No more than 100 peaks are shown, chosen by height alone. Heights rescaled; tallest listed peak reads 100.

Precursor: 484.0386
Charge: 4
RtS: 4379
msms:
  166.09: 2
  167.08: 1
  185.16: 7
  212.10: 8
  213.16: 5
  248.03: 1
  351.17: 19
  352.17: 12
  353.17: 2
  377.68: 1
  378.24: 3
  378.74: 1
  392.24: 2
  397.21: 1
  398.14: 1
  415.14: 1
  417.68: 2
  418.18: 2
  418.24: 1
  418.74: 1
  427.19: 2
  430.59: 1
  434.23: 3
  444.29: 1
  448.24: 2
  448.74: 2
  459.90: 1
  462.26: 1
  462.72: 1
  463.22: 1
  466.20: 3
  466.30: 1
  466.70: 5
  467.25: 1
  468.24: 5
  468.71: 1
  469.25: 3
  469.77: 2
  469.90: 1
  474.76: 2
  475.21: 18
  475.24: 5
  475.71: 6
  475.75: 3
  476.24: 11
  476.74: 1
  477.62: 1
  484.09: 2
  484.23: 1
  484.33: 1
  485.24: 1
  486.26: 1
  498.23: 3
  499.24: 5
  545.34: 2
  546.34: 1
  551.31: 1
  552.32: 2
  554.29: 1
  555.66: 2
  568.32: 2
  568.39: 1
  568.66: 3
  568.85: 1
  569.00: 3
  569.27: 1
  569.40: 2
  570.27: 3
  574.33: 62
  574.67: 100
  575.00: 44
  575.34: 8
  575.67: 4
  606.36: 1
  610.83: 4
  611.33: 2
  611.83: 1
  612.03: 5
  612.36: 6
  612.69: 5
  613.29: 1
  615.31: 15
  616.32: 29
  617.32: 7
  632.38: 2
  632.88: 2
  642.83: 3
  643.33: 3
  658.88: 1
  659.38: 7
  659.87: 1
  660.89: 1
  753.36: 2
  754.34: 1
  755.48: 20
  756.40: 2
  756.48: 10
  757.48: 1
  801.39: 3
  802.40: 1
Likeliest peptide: VIGTSTKVSLPKLDLSKF
Reliability: tentative, 60%
Competing matches: another sequence or form (tentative, 40%)
Peak identities:
y_10++: 574.33
a_2+: 185.16
y_17+++ isotope: 612.36
y_17+++: 612.03
b_2+: 213.16
y_17+++ 2nd isotope: 612.69
y_1+: 166.09

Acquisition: Species of origin: Chlamydomonas reinhardtii. Co-fractionation and crosslinking mass spectrometry to discover conserved protein complexes in Chlamydomonas reinhardtii. A native cell extract was separated by size exclusion chromatography. Each fraction was crosslinked with DSSO and digested with trypsin or chymotrypsin, and each digest was run twice. Sample details: run type: fraction series; strain: UTEX 90; material: whole-cell native extract; treatment: DSSO crosslinking (0.5 mM, 1 hour); extract: size exclusion chromatography fraction of native extract; fraction: SEC fraction 19. Protein cleavage by chymotrypsin. Instrument and fragmentation method: Orbitrap Fusion Lumos, CID.